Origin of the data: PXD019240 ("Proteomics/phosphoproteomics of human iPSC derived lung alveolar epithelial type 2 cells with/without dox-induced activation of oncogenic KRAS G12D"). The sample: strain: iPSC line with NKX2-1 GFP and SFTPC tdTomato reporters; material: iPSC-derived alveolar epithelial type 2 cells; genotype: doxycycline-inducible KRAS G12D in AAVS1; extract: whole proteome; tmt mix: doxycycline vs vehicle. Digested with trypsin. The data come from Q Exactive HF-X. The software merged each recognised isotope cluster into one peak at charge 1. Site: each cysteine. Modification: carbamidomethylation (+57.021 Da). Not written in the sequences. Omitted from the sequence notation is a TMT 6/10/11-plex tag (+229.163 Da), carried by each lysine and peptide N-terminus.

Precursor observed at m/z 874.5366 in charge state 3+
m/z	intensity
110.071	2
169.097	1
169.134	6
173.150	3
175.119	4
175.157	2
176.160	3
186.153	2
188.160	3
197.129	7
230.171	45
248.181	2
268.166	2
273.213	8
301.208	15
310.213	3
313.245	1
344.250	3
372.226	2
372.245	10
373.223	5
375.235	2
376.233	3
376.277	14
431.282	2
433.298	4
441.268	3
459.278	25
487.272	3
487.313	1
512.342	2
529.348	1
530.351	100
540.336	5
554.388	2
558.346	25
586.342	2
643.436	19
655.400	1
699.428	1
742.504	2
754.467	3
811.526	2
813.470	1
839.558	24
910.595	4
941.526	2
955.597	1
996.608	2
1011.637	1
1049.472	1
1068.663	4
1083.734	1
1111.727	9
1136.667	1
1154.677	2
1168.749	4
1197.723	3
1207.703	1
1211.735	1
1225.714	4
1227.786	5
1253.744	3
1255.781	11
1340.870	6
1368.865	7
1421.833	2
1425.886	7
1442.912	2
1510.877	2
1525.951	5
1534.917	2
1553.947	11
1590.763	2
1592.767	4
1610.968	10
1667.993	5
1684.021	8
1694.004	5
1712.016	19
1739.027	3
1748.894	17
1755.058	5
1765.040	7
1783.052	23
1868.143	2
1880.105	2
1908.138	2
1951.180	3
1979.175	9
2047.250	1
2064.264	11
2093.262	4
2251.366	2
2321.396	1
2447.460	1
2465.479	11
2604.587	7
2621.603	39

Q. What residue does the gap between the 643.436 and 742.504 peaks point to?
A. The gap is 99.068, which matches valine (V), residue mass 99.068.

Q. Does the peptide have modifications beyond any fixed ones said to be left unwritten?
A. No.

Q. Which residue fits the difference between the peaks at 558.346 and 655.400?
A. Difference 97.054, in line with proline (P) (residue mass 97.053).

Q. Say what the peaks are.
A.
ion	m/z
y1	376.277
y2	433.298
y3	530.351
y4	643.436
y5	742.504
y6	839.558
y7	910.595
y8	1011.637
y9	1068.663
y11	1253.744
y14	1510.877
y15	1868.143
y17	2064.264
y20	2321.396
b1	301.208
b2	372.245
b3	459.278
b4	558.346
b5	655.400
b6	754.467
b7	1111.727
b8	1168.749
b9	1255.781
b10	1368.865
b11	1425.886
b12	1553.947
b13	1610.968
b14	1712.016
b15	1783.052
b16	1880.105
b17	1979.175
y3-H2O	512.342
y17-NH3	2047.250
b3-H2O	441.268
b4-H2O	540.336
b14-H2O	1694.004
b15-H2O	1765.040
a1	273.213
a2	344.250
a3	431.282
a7	1083.734
a9	1227.786
a10	1340.870
a12	1525.951
a14	1684.021
a15	1755.058
a17	1951.180
precursor	2621.603
internal AP	169.097
internal VP-CO	169.134
internal VP	197.129
internal APV	268.166
internal PVL	310.213
internal PVK	554.388
internal PVKGSL	811.526
intact tag	230.171

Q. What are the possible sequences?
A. AASVPVKGSLGQGTAPVLPGK
Confidence: firm, 99%

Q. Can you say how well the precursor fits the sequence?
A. Calculation gives m/z 874.5368, hence an error of -0.2 ppm.

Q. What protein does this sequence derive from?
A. Treacle protein (TCOF1, Q13428), residues 726 to 746.

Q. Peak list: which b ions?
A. b1, b2, b3, b4, b5, b6, b7, b8, b9, b10, b11, b12, b13, b14, b15, b16 and b17.

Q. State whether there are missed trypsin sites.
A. The count is 1, after K7.